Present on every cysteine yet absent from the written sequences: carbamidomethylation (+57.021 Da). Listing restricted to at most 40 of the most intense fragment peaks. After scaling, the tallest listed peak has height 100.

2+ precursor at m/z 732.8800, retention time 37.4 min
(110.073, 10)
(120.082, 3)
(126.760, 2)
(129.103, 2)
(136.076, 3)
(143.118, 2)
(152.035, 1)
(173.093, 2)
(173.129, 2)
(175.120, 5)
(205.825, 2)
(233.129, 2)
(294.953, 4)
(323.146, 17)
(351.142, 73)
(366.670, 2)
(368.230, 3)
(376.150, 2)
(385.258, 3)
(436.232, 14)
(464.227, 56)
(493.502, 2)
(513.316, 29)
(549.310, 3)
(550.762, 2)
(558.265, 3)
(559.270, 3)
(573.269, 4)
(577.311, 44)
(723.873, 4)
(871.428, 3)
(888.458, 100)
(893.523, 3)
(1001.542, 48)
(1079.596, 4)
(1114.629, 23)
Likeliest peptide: [Acetyl]-GGGHILPYDQPLR, 0.90
Molecular formula: C66H101N19O19
Monoisotopic mass: 1463.7521 Da
Matched intensity: 90%
Bonds covered: 6 of 12
Source protein: Probable serine carboxypeptidase CPVL (CPVL, Q9H3G5)
Measured neutral mass: 1463.745 Da
Annotated peaks:
110.073 imm H
136.076 imm Y
175.120 y1
323.146 a4
351.142 b4
368.230 y3-NH3
376.150 internal PYD
385.258 y3
436.232 a5
464.227 b5
513.316 y4
549.310 y9-NH3++
577.311 b6
871.428 y7-NH3
888.458 y7
1001.542 y8
1114.629 y9

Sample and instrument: Sample species: Homo sapiens. Digested with trypsin. Precursors were fragmented using HCD.